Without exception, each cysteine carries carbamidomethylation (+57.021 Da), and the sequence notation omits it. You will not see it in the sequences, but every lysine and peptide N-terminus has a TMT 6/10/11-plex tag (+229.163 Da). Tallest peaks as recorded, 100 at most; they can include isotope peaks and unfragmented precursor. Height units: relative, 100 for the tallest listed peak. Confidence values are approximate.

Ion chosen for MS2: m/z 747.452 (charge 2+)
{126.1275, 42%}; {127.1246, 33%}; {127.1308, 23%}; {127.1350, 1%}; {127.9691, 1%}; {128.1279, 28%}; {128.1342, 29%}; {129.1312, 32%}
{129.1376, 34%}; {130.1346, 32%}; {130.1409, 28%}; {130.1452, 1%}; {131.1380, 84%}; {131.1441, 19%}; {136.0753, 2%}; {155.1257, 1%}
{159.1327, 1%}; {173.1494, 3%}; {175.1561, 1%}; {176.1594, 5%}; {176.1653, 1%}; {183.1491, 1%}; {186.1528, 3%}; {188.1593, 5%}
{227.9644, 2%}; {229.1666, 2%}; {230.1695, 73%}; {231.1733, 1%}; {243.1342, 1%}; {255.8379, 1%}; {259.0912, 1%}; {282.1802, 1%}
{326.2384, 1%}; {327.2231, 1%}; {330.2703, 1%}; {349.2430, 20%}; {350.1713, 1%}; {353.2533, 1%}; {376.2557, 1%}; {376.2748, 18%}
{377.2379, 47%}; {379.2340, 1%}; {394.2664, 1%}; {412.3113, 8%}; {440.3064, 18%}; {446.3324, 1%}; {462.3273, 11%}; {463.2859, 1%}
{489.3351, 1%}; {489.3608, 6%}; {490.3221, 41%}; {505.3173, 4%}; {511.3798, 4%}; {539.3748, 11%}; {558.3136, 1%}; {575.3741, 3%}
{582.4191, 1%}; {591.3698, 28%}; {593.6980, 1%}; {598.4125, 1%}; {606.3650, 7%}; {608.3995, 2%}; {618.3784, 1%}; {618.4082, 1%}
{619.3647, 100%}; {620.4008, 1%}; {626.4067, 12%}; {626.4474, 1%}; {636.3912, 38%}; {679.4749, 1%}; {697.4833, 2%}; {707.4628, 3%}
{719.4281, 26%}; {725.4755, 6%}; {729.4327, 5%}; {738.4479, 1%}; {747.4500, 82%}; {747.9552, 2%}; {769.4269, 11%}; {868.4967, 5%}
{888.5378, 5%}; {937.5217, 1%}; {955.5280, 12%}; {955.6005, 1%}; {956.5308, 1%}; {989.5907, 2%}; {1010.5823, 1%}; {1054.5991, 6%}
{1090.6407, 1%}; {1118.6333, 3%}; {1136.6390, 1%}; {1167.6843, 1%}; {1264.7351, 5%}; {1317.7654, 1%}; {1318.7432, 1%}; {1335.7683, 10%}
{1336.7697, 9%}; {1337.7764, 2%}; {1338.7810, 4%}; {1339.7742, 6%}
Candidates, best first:
1) PLVSVYTEK (very strong)
Elemental formula: C64[13C]8H118N12[15N]2O19
Calculated mass: 1492.8907 Da
Share of listed intensity explained: 63%
Cleavages seen: 8 of 8
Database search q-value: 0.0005
Ion assignments:
376.2748  y1 +K
505.3173  y2 +E
606.3650  y3 +T
769.4269  y4 +Y
868.4967  y5 +V
955.5280  y6 +S
1054.5991  y7 +V
1167.6843  y8 +L
327.2231  b1 +P
440.3064  b2 +L
539.3748  b3 +V
626.4067  b4 +S
725.4755  b5 +V
888.5378  b6 +Y
989.5907  b7 +T
1118.6333  b8 +E
937.5217  y6-H2O
608.3995  b4-H2O
707.4628  b5-H2O
412.3113  a2
511.3798  a3
598.4125  a4
697.4833  a5
1090.6407  a8
738.4479  precursor-H2O++
747.4500  precursor++
350.1713  int SVY
136.0753  Y immonium
230.1695  tag ion
126.1275  tag reporter
127.1246  tag reporter
127.1308  tag reporter
127.1350  tag reporter
128.1279  tag reporter
128.1342  tag reporter
129.1312  tag reporter
129.1376  tag reporter
130.1346  tag reporter
130.1409  tag reporter
130.1452  tag reporter
131.1380  tag reporter
131.1441  tag reporter
231.1733  tag ion 13C
747.9552  precursor++ 13C
956.5308  y6 13C

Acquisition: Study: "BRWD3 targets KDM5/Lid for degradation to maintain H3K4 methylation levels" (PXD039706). organism=Drosophila melanogaster. The sample: material: embryos; time: 18-24 h after egg laying; extract: anti-HA immunoprecipitation; mixed conditions: BRWD3-HA IP and Oregon-R control IP, 3 replicates each. The proteins were cleaved with trypsin. The instrument in this experiment was Orbitrap Fusion; ions were fragmented by HCD.